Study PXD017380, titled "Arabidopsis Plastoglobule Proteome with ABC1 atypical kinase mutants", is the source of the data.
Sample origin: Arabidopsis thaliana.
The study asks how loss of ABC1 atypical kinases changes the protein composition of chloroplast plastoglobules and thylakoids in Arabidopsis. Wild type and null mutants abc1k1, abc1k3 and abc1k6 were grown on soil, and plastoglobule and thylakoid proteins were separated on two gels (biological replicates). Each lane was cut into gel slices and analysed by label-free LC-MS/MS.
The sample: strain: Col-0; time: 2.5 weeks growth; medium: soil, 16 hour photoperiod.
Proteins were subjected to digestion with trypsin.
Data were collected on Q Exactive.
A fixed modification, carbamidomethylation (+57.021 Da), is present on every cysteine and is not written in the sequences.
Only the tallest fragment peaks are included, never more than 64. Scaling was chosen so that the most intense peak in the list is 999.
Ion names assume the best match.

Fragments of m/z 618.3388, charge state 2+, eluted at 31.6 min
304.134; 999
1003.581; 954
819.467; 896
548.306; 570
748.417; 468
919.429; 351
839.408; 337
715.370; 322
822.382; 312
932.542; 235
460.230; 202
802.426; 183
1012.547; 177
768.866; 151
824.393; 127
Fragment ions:
* 304.134 = b3
* 548.306 = y6
* 748.417 = y8
* 802.426 = y9-NH3
* 819.467 = y9
* 932.542 = y10
* 1003.581 = y11
Peptide call: TMALASIGSSVAK
Assignment confidence: fairly high
Mods: none
Calculated mass: 1234.6591 Da
Mass error: +3.2 ppm
Intensity explained: 69%
Bonds covered: 5 of 12
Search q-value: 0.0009
Stretches of unproven order: T1-M2, S6-I7, G8-K13